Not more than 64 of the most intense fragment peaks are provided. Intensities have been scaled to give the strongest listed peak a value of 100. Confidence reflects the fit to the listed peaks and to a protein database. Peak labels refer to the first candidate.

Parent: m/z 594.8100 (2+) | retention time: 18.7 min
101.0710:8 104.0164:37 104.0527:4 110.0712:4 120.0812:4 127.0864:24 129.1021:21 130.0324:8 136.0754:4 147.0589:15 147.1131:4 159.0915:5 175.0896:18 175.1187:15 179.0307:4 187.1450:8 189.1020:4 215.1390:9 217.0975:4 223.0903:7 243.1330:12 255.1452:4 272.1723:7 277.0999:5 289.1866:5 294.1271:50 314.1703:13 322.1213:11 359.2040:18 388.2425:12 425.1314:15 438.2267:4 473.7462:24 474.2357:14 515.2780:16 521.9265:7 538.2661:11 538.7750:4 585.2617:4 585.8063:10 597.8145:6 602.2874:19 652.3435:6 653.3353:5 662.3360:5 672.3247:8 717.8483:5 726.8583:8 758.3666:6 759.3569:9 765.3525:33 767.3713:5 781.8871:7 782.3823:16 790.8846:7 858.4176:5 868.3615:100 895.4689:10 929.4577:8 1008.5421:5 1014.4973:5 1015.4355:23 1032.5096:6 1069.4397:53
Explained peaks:
m/z 175.1187: y1 +R
m/z 388.2425: y3 +GR
m/z 438.2267: y7++
m/z 473.7462: y8++ +A
m/z 538.2661: y9++ +E
m/z 243.1330: b2 +IE
m/z 314.1703: b3 +A
m/z 1014.4973: b9
m/z 672.3247: y5-NH3
m/z 758.3666: y6-H2O
m/z 759.3569: y6-NH3
m/z 858.4176: y7-NH3
m/z 929.4577: y8-NH3
m/z 215.1390: a2
m/z 585.8063: p-H2O++
m/z 159.0915: imm. W
Peptide: IEAVSWDGRR - 0.98
PTMs: none
Elemental formula: C51H81N17O16
Precursor error: +0.6 ppm
Explained intensity: 19%
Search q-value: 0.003
Organism: Akkermansia muciniphila
Measured neutral mass: 1187.605 Da
Order not fixed by the main ion series: V4-D7, G8-R9
Likely also present: AMQEEWLKDHPEAAK/3 at m/z 594.95, with y1 147.1131, y3 289.1866, y5 515.2780, y6 652.3435, y7 767.3713, y9 1008.5421

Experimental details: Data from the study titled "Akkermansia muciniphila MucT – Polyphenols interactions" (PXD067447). The material is from Akkermansia muciniphila ATCC BAA-835. Recorded for this sample: strain: MucT (ATCC BAA-835); material: cells; medium: basal medium; treatment: vehicle control; time: 12 h. Protease for the digest: trypsin. The peptide ions were fragmented by HCD; the mass spectrometer was Orbitrap Exploris 480.